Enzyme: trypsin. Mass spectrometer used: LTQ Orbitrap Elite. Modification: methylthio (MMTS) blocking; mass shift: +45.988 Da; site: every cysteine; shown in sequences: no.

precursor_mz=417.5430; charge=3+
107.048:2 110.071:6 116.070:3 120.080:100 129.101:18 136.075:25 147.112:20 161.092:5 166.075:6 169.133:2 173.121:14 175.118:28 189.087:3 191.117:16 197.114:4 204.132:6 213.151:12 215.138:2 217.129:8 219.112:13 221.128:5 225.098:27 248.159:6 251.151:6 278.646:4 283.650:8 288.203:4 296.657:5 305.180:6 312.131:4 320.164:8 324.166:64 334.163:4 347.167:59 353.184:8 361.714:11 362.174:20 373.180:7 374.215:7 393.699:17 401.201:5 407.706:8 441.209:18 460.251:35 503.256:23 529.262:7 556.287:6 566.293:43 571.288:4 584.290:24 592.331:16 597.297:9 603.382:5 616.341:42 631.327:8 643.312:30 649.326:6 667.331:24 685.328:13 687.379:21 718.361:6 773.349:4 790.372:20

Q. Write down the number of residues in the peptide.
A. A total of 12 residues.

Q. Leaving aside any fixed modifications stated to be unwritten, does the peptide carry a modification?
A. No, there is none to report.

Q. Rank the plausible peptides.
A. SHVPYTFGGGTK
Probability correct: 99%

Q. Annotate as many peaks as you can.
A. 147.112: y1; 248.159: y2; 305.180: y3; 566.293: y6; 283.650: y6²⁺; 667.331: y7; 225.098: b2; 324.166: b3; 584.290: b5; 685.328: b6; 129.101: y1-H2O; 116.070: y2-NH3²⁺; 649.326: y7-H2O; 334.163: b6-H2O²⁺; 556.287: a5; 110.071: imm(H); 120.080: imm(F); 136.075: imm(Y)

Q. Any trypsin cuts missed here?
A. Missed sites: 0.

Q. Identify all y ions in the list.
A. y1, y2, y3, y6 and y7.

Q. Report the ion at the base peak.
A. Peak m/z 120.080 -> imm(F): the immonium ion of phenylalanine.

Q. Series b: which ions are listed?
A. b2, b3, b5 and b6.